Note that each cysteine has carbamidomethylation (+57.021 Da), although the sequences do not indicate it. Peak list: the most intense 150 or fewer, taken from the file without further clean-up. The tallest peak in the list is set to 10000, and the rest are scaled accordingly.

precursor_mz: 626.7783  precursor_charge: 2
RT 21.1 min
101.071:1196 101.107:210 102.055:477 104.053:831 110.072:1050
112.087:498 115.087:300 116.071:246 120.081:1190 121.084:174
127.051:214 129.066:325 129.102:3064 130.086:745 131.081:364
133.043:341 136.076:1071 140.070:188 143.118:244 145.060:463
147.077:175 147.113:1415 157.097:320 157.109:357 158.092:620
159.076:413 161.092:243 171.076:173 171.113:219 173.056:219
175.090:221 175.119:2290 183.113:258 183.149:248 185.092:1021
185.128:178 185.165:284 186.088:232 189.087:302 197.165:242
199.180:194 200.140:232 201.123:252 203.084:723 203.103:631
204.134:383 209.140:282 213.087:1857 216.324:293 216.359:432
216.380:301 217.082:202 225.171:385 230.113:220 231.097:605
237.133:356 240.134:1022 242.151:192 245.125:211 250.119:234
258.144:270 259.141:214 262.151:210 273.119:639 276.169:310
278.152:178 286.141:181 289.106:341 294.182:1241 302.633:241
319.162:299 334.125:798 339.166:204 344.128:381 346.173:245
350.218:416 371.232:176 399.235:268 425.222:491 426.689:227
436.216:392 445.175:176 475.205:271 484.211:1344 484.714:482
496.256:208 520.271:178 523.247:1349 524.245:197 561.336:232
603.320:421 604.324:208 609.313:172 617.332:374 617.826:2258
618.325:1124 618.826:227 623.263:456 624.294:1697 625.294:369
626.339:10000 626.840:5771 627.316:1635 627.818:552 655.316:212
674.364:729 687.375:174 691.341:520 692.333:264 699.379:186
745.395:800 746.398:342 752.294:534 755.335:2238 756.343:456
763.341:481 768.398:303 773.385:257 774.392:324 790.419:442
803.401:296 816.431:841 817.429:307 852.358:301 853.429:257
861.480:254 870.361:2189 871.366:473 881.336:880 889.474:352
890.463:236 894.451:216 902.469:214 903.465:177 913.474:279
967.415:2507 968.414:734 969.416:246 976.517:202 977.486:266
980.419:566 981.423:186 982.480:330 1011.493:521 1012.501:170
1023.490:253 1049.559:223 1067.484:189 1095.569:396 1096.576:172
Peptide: GDLPDMTSSSSR (prob. 99%)
Theoretical neutral mass: 1251.5401 Da | Error: +1.5 ppm | Intensity explained: 24% | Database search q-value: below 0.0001 | Source protein: NEDD8-activating enzyme E1 regulatory subunit (EmuJ_000928200, A0A068YAQ6) | Residues: 349-360
Annotated peaks:
104.053: M immonium
112.087: R-NH3 immonium
145.060: a2
157.109: y1-H2O
158.092: y1-NH3
173.056: b2
175.119: y1
245.125: y2-NH3
258.144: a3
262.151: y2
286.141: b3
344.128: internal PDM
436.216: y4
445.175: internal PDMT
475.205: y9-H2O++
484.211: y9++
484.714: y9++ M+1
523.247: y5
624.294: y6
625.294: y6 M+1
755.335: y7
756.343: y7 M+1
852.358: y8-H2O
870.361: y8
871.366: y8 M+1
967.415: y9
968.414: y9 M+1
969.416: y9 M+2
Probably mixed in: RIEYEVVSTR (2+, m/z 626.34): b3 399.235, y5 561.336, b5 691.341, b7 889.474, y8 982.480, y9 1095.569

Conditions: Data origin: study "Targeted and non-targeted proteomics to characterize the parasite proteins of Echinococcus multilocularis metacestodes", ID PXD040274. The sample was taken from Echinococcus multilocularis. The sample: material: metacestode vesicle tissue; method: nanoLC C18, Q Exactive, data-dependent label-free. Proteolysis was carried out with trypsin. Frag. method: HCD.